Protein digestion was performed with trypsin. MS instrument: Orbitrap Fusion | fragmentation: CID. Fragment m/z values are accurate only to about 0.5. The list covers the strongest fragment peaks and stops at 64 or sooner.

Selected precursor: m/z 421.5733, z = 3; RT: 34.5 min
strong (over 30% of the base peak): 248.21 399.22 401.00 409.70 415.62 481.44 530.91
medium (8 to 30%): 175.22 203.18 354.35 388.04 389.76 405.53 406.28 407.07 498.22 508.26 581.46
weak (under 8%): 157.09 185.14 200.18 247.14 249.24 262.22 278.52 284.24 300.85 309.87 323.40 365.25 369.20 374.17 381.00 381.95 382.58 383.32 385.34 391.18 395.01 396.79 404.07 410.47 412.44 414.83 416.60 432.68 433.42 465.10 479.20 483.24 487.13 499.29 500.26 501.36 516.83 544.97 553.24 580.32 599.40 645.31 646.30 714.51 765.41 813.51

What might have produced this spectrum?
[+229.1629]-TTVSFVHSR
Certainty: confident, 98%

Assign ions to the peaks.
175.22 is y1; 262.22 is y2; 399.22 is y3; 415.62 is precursor-H2O+++; 498.22 is y4; 645.31 is y5; 646.30 is y5 iso1; 765.41 is b5

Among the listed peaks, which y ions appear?
y1, y2, y3, y4 and y5.

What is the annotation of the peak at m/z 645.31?
The ion y5 accounts for m/z 645.31: the last 5 residues (FVHSR), charge 1+.

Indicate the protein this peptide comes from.
Uncharacterized protein (PAPYR_2234, A0ABQ8URQ0), residues 186 to 194.